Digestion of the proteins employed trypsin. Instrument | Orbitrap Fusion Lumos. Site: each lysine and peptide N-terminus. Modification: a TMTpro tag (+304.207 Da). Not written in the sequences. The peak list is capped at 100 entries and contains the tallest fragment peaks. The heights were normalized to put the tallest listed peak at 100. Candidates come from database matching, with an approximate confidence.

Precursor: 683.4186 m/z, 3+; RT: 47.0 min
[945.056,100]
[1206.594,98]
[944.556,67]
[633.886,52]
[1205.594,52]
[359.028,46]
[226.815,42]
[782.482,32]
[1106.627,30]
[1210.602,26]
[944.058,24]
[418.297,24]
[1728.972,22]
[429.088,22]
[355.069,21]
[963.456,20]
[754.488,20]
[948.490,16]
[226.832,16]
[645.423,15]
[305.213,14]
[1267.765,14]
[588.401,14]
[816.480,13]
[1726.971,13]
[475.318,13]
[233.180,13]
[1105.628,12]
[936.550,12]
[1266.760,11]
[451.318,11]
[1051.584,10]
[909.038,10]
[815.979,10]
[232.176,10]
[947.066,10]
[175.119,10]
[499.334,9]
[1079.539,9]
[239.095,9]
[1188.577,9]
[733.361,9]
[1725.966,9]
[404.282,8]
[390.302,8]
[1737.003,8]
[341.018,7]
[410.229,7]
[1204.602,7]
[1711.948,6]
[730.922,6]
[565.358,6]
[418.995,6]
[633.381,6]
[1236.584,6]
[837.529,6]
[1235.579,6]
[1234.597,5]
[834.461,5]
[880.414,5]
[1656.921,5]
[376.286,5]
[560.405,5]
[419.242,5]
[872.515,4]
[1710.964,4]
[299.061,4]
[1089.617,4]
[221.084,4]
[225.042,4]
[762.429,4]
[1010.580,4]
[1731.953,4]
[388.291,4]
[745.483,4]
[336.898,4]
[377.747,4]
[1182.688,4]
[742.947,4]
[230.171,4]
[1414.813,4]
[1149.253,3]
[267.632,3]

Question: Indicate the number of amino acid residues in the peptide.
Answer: 11 residues long.

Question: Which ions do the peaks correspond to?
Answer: 633.886 -> y6²⁺, 782.482 -> b5, 418.297 -> b1, 754.488 -> a5, 645.423 -> b4, 305.213 -> cleaved tag, 1267.765 -> y6 iso1, 588.401 -> b3, 816.480 -> y10²⁺ iso1, 475.318 -> b2, 936.550 -> b7, 1266.760 -> y6, 451.318 -> y1, 1051.584 -> b8, 815.979 -> y10²⁺, 499.334 -> y3²⁺, 390.302 -> a1, 730.922 -> y8²⁺, 565.358 -> y2, 560.405 -> a3

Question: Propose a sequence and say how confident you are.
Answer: IGIGHPGDKNK
Chance of being right: 0.99
Likely interfering peptide: VTEQGEMIR, 2+, precursor 683.87. Ions: 175.119 -> y1, 419.242 -> y3, 733.361 -> y6, 762.429 -> b4, 948.490 -> b6, 963.456 -> y8, 1079.539 -> b7